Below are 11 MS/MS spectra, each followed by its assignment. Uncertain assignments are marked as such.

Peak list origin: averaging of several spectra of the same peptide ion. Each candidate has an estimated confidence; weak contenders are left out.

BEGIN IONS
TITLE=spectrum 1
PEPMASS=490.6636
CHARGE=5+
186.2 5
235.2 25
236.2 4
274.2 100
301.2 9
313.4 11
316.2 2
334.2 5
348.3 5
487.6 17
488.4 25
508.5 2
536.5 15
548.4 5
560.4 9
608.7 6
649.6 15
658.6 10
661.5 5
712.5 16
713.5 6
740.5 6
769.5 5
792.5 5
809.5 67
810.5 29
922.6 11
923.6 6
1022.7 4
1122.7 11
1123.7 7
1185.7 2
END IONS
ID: VIGWYHSHPHITVLPSHVDVR
How sure: 90%
Modified residues: none
Molecular formula: C114H169N33O28
Assignments: 274.2 y2, 488.4 y4, 313.4 y5^2+, 712.5 y6, 809.5 y7, 922.6 y8, 1122.7 y10, 536.5 y14^3+, 792.5 y7-NH3, 713.5 y6 isotope, 810.5 y7 isotope, 923.6 y8 isotope, 1123.7 y10 isotope

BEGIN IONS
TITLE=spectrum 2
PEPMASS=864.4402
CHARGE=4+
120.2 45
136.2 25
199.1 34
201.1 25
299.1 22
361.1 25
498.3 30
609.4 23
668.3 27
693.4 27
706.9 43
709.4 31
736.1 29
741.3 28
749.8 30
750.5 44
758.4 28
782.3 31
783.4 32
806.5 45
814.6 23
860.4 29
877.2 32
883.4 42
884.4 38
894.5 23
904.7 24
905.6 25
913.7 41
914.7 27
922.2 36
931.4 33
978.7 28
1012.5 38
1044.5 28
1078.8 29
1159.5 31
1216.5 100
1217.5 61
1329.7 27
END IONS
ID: TPENQADKPGFLSLISQIN[Deamidated]ALGFETNGLHWR
How sure: 55%
Not ruled out: TPENQADKPGFLSLISQINALGFETN[Deamidated]GLHWR, probability 20%; TPENQADKPGFLSLISQ[Deamidated]INALGFETNGLHWR, probability 10%
Positional isomers that this scan does not fully resolve.
Assignments (first sequence): 361.1 y2, 498.3 y3, 668.3 y5, 782.3 y6, 883.4 y7, 1012.5 y8, 1159.5 y9, 1216.5 y10, 1329.7 y11, 758.4 y13^2+, 922.2 y16^2+, 1078.8 y19^2+, 199.1 b2, 693.4 b13^2+, 749.8 b14^2+, 806.5 b15^2+, 913.7 b17^2+ or y16-H2O^2+, 120.2 Imm-F, 1217.5 y10 isotope

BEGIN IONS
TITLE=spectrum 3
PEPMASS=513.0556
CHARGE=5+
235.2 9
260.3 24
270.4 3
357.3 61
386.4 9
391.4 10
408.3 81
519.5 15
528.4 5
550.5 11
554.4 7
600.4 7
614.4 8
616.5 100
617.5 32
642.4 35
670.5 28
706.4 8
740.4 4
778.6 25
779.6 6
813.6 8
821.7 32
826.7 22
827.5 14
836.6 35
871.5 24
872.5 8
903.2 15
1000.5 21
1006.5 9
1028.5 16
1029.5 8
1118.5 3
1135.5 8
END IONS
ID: RNHYVEGGDAGNRENYINELIK
How sure: 90%
Modified residues: none
Molecular formula: C109H169N35O37
Assignments: 260.3 y2, 616.5 y5, 1006.5 y8, 1135.5 y9, 408.3 b3, 670.5 b5, 1028.5 b9, 386.4 b11^3+, 778.6 b14^2+, 519.5 b14^3+, 1118.5 y9-NH3, 554.4 b4-NH3, 642.4 a5, 1000.5 a9, 391.4 b3-NH3 or b6-H2O^2+, 550.5 b10^2+ or y14^3+, 617.5 y5 isotope, 1029.5 b9 isotope

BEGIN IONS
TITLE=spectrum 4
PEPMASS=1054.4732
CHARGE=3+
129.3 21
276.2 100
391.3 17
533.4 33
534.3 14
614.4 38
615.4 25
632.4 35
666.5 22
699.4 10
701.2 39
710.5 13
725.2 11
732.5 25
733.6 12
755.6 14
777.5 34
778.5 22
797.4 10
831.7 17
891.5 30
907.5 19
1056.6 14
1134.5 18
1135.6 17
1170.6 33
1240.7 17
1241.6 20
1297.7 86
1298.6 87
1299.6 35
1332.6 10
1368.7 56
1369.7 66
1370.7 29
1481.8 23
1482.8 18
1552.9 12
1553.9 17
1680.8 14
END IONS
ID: RGDWVYENN[Deamidated]GGTC[Carbamidomethyl]VAIAGADYC[Carbamidomethyl]VVAADTR
How sure: 85%
Not ruled out: RGDWVYEN[Deamidated]NGGTC[Carbamidomethyl]VAIAGADYC[Carbamidomethyl]VVAADTR, probability 10%
Positional isomers that this scan does not fully resolve.
Modified residues: deamidation on N9, carbamidomethylation on C13 and carbamidomethylation on C22
Molecular formula: C133H201N39O47S2
Assignments (first sequence): 276.2 y2, 391.3 y3, 533.4 y5, 632.4 y6, 891.5 y8, 1240.7 y11, 1297.7 y12, 1368.7 y13, 1481.8 y14, 1552.9 y15, 614.4 b5, 1680.8 b15, 732.5 y14-H2O^2+, 1332.6 b12-H2O, 129.3 a1, 534.3 y5 isotope, 1298.6 y12 isotope, 1482.8 y14 isotope

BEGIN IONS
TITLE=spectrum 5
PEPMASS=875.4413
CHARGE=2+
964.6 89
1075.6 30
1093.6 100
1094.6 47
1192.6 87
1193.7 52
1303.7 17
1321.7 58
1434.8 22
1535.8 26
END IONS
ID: TITLEVESSDTVDNVK
How sure: 90%
Modified residues: none
Molecular formula: C73H124N18O31
Assignments: 964.6 y9, 1093.6 y10, 1192.6 y11, 1321.7 y12, 1434.8 y13, 1535.8 y14, 1075.6 b10, 1303.7 y12-H2O, 1094.6 y10 isotope, 1193.7 y11 isotope

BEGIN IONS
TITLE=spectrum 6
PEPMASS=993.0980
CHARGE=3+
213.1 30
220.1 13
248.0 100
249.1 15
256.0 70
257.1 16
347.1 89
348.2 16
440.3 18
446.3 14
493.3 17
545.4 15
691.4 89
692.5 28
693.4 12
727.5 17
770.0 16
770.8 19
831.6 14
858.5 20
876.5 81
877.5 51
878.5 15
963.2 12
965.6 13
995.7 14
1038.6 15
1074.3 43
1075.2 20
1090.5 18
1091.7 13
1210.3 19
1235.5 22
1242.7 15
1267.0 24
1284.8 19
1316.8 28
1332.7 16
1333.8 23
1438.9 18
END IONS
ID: SC[Carbamidomethyl]VVDGNVASVM[Oxidation]C[Carbamidomethyl]SYNQVN[Deamidated]GKPTC[Carbamidomethyl]ADK
How sure: 85%
Modified residues: carbamidomethylation on C2, oxidation on M12, carbamidomethylation on C13, deamidation on N19 and carbamidomethylation on C24
Molecular formula: C119H193N35O46S4
Assignments: 493.3 y4, 691.4 y6, 876.5 y8, 1090.5 y10, 1332.7 y12, 1038.6 y18^2+, 1074.3 y19^2+, 1267.0 y23^2+, 248.0 b2, 347.1 b3, 446.3 b4, 831.6 b8, 1235.5 b12, 858.5 y8-H2O, 220.1 a2, 692.5 y6 isotope, 877.5 y8 isotope, 1091.7 y10 isotope

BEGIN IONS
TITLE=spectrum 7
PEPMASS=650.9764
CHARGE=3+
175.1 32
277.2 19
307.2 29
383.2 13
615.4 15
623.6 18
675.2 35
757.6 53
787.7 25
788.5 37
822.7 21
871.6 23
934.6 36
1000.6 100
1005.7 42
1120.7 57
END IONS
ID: TM[Oxidation]EINPEN[Deamidated]AIM[Oxidation]EELRK
How sure: 75%
Not ruled out: TM[Oxidation]EIN[Deamidated]PENAIM[Oxidation]EELRK, probability 15%
Positional isomers that this scan does not fully resolve.
Assignments (first sequence): 934.6 y7, 1005.7 y8, 1120.7 y9, 787.7 y13^2+

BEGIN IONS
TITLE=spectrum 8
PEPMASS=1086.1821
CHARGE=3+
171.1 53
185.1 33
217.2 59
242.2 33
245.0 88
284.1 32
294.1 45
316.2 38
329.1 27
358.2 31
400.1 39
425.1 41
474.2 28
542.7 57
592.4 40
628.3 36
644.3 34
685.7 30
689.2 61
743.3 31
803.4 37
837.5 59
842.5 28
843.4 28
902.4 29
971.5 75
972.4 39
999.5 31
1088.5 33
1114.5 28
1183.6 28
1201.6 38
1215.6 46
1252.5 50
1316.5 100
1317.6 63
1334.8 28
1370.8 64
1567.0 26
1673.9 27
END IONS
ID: VALQSEDVELVAVN[Deamidated]DPFITTDYM[Oxidation]TYMFK
How sure: 98%
Modified residues: deamidation on N14 and oxidation on M23
Molecular formula: C147H222N30O49S2
Assignments: 294.1 y2, 425.1 y3, 689.2 y5, 999.5 y7, 1114.5 y8, 1215.6 y9, 1316.5 y10, 1673.9 y13, 837.5 y13^2+, 171.1 b2, 284.1 b3, 628.3 b6, 743.3 b7, 842.5 b8, 971.5 b9, 1183.6 b11, 1334.8 b24^2+, 972.4 b9 isotope, 1317.6 y10 isotope

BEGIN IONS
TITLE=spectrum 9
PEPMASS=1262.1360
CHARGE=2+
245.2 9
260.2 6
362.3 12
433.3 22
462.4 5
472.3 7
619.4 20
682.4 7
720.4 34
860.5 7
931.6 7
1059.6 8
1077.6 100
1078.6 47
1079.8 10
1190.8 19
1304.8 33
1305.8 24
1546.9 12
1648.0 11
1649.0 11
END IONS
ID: VELSSTMQTEINLPFITADASGAK
How sure: 90%
Modified residues: none
Molecular formula: C109H179N27O39S
Assignments: 362.3 y4, 433.3 y5, 619.4 y7, 720.4 y8, 1077.6 y11, 1190.8 y12, 1304.8 y13, 1546.9 y15, 1648.0 y16, 1059.6 y11-H2O, 1078.6 y11 isotope, 1305.8 y13 isotope, 1649.0 y16 isotope

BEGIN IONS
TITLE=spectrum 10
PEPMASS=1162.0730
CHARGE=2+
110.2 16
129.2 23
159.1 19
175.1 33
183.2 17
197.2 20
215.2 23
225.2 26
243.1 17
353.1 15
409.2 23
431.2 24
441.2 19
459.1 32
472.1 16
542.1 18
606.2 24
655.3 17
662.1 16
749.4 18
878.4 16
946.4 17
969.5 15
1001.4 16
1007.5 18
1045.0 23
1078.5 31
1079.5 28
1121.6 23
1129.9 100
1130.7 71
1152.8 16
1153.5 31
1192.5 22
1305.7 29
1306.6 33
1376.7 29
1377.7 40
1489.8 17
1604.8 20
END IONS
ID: SFSHM[Oxidation]LNLAN[Deamidated]LAEEVQIAYR
How sure: 65%
Not ruled out: SFSHM[Oxidation]LN[Deamidated]LANLAEEVQIAYR, probability 30%
Positional isomers that this scan does not fully resolve.
Assignments (first sequence): 175.1 y1, 409.2 y3, 749.4 y6, 878.4 y7, 1007.5 y8, 1078.5 y9, 1306.6 y11, 1377.7 y12, 1604.8 y14, 1001.4 y17^2+, 1045.0 y18^2+, 459.1 b4, 606.2 b5, 946.4 b8, 441.2 b4-H2O, 431.2 a4, 1153.5 p-H2O^2+, 110.2 Imm-H

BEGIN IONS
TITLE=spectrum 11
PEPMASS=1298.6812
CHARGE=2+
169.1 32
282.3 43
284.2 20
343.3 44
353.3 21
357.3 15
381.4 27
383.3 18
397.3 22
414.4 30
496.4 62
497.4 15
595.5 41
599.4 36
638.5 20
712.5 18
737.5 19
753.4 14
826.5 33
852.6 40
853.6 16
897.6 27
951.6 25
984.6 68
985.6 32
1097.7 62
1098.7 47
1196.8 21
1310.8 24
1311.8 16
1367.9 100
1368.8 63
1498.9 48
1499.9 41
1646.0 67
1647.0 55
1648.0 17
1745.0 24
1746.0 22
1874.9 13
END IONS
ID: VDPALVQEVFMGNVLSANLGQAPAR
How sure: 99%
Modified residues: none
Molecular formula: C114H186N32O35S
Assignments: 343.3 y3, 414.4 y4, 599.4 y6, 712.5 y7, 826.5 y8, 897.6 y9, 984.6 y10, 1097.7 y11, 1196.8 y12, 1310.8 y13, 1367.9 y14, 1498.9 y15, 1646.0 y16, 1745.0 y17, 383.3 b4, 496.4 b5, 595.5 b6, 852.6 b8, 951.6 b9, 397.3 y4-NH3, 284.2 a3, 497.4 b5 isotope, 853.6 b8 isotope, 985.6 y10 isotope, 1311.8 y13 isotope, 1368.8 y14 isotope, 1647.0 y16 isotope, 1746.0 y17 isotope

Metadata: Species: Zea mays. Ion dissociation was performed by HCD. Fragment masses are of low resolution, good to about 0.5 m/z.